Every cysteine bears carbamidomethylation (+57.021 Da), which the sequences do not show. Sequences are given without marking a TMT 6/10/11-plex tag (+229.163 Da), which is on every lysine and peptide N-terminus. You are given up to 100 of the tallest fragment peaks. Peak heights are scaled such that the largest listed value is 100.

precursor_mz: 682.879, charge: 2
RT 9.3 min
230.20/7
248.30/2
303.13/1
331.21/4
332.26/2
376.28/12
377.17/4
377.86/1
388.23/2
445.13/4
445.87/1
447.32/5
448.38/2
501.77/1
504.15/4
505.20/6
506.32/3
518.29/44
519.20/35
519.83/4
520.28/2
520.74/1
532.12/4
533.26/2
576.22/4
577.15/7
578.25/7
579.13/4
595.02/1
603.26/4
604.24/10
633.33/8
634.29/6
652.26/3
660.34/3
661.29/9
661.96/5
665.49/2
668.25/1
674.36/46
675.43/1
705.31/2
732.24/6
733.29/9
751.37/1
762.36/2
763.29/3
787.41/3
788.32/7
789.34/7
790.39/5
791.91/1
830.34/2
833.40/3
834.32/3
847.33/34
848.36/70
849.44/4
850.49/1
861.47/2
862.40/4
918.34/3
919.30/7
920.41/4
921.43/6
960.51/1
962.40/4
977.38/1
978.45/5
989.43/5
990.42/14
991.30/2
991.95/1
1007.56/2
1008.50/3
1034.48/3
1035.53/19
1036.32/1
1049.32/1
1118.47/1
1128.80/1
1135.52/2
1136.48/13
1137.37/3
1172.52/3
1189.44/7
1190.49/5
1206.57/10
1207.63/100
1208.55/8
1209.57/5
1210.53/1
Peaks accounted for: 376.28 -> y1 +K, 447.32 -> y2 +A, 518.29 -> y3 +A, 633.33 -> y4 +D, 762.36 -> y5 +E, 833.40 -> y6 +A, 1034.48 -> y9 +GGS, 331.21 -> b1 +T, 388.23 -> b2 +G, 445.13 -> b3 +G, 603.26 -> b5 +SA, 732.24 -> b6 +E, 847.33 -> b7 +D, 918.34 -> b8 +A, 989.43 -> b9 +A, 504.15 -> a4, 674.36 -> precursor-H2O²⁺, 377.17 -> y1+i
Best candidate: TGGSAEDAAK - 99%
Mods: only the fixed ones | Elemental formula: C51[13C]8H99N13[15N]2O21 | Calculated monoisotopic mass: 1363.7349 Da | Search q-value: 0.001 | Termini: one end was not made by the enzyme

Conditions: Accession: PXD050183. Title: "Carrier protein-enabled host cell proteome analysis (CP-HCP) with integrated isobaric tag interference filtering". The sample material stems from Escherichia coli. Cleaved with trypsin. MS instrument: Orbitrap Fusion | fragmentation: CID. MS2 resolution: low (0.5 m/z tolerance).